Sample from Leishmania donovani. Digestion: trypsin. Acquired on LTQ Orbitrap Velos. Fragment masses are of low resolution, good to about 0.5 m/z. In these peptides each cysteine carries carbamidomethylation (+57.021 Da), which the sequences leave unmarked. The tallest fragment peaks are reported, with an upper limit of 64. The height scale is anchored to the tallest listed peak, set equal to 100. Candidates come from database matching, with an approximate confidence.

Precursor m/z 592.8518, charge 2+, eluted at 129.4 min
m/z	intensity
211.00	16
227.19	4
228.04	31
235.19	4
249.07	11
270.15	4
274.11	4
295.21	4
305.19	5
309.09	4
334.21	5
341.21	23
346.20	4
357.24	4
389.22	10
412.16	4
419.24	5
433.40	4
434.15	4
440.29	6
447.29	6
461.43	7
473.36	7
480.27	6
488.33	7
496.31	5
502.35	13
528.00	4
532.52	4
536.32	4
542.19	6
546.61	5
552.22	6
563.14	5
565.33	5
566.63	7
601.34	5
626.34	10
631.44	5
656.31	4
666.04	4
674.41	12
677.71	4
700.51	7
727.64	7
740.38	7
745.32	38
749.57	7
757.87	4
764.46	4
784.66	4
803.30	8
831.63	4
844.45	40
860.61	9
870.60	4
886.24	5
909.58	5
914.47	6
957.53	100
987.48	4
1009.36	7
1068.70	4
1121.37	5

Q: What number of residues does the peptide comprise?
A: 10 residues.

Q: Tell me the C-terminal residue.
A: Lysine [K].

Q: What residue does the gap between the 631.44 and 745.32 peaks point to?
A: Spacing 113.88 -> asparagine (N), residue mass 114.04.

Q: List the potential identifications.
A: VQLVNEILEK
Match confidence: 99%

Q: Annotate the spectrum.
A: 211.00: b2-NH3; 228.04: b2; 341.21: b3; 389.22: y3; 440.29: b4; 502.35: y4; 536.32: b5-H2O; 631.44: y5; 745.32: y6; 844.45: y7; 909.58: b8; 957.53: y8

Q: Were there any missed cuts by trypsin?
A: It has none.

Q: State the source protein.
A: Paraflagellar rod family protein (CGC20_7845, A0A504X3V5), residues 316 to 325; number of other genes with the same peptide: 2.

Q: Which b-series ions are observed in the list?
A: b2, b3, b4 and b8.